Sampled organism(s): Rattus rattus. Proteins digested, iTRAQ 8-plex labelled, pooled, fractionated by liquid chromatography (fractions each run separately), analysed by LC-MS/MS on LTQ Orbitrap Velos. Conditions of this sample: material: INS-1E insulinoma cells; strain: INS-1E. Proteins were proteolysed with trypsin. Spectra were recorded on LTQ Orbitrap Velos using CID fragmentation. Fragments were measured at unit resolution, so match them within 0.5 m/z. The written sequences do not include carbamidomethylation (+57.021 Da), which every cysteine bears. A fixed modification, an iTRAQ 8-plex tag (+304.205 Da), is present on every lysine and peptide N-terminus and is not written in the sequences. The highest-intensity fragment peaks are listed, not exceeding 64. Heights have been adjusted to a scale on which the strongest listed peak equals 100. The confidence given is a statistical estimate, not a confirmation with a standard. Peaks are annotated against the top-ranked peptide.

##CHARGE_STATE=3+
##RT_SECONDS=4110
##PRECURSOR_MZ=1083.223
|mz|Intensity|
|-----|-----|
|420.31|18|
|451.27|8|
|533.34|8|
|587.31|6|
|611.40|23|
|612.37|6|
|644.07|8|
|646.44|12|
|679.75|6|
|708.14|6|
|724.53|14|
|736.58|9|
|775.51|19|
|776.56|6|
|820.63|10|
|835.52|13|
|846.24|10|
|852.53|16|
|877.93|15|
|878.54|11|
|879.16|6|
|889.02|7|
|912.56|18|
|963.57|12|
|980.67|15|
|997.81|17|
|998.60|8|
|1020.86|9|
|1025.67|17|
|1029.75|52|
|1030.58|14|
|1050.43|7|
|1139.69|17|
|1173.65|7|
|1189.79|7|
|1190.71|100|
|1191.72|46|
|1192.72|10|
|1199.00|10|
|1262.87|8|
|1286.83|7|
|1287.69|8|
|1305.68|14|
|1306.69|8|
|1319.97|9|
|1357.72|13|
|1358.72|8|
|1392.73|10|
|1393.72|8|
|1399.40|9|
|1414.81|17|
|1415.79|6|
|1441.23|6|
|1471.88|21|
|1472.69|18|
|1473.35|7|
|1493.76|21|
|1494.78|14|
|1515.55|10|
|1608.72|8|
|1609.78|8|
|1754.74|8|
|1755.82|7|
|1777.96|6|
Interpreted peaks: 451.27 [y1], 611.40 [y2], 724.53 [y3], 852.53 [y4], 980.67 [y5], 1190.71 [y7], 1305.68 [y8], 1392.73 [y9], 1493.76 [y10], 1608.72 [y11], 889.02 [y13++], 420.31 [b1], 533.34 [b2], 646.44 [b3], 775.51 [b4], 912.56 [b5], 1025.67 [b6], 1139.69 [b7], 1286.83 [b8], 644.07 [b8++], 1357.72 [b9], 708.14 [b10++], 1471.88 [b11], 736.58 [b11++], 820.63 [b13++], 877.93 [b14++], 1029.75 [b17++], 1199.00 [b20++], 1262.87 [b21++], 1399.40 [b23++], 835.52 [y4-NH3], 1173.65 [y7-NH3], 1287.69 [y8-H2O], 1189.79 [b20-H2O++], 1414.81 [b10 or y23++], 612.37 [y2 iso1], 776.56 [b4 iso1], 1191.72 [y7 iso1], 1306.69 [y8 iso1], 1358.72 [b9 iso1], 1393.72 [y9 iso1], 1472.69 [b11 iso1], 1494.78 [y10 iso1], 1609.78 [y11 iso1]
Rank 1: DIIEHLNM(+15.99)AGGPADTSDPLQQICK
Estimated confidence: high, 99%
Modifications: oxidation on M8
Elemental formula: C124[13C]14H227N37[15N]2O46S2
Monoisotopic mass: 3246.6474 Da
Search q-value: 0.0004
Protein match: Nuclear pore glycoprotein p62 (Nup62, P17955)
Location: 456-479
Precursor neutral mass: 3246.647 Da
Stretches of unproven order: P12-A13, P18-L19